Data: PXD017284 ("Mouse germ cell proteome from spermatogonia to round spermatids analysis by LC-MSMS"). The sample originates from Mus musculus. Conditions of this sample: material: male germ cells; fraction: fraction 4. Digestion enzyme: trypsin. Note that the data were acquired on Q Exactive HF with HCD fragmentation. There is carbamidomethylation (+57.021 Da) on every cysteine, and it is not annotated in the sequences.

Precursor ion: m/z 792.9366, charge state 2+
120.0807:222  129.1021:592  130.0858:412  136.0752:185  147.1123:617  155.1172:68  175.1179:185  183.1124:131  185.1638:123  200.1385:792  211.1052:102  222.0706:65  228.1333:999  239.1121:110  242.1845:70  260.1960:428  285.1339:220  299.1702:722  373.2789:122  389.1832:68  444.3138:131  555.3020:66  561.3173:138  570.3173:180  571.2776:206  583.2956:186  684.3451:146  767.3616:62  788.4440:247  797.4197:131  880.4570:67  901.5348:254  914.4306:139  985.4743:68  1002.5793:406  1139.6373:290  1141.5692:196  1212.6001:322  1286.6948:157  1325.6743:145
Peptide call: NLAFHTLSQEALLK
Probability correct: 0.99
Mods: none
Molecular formula: C72H117N19O21
Calculated mass: 1583.8671 Da
Matched intensity: 88%
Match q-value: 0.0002
Protein: Armadillo-like helical domain-containing protein 3 (Armh3, Q6PD19)
Location: 670-683
Observed mass: 1583.859 Da
Residues the ladder does not order: N1-L2, S8-E10
Peak identities: y1 = 147.1123 | y2 = 260.1960 | y3 = 373.2789 | y4 = 444.3138 | y7 = 788.4440 | y8 = 901.5348 | y9 = 1002.5793 | y10 = 1139.6373 | y10 2+ = 570.3173 | y11 = 1286.6948 | b2 = 228.1333 | b3 = 299.1702 | b5 = 583.2956 | b6 = 684.3451 | b7 = 797.4197 | b10 = 1141.5692 | b10 2+ = 571.2776 | b11 = 1212.6001 | b12 = 1325.6743 | y1-H2O = 129.1021 | y1-NH3 = 130.0858 | y2-H2O = 242.1845 | y10-H2O 2+ = 561.3173 | b2-NH3 = 211.1052 | a2 = 200.1385 | a5 = 555.3020 | internal-HT = 239.1121 | internal-FH = 285.1339 | immonium F = 120.0807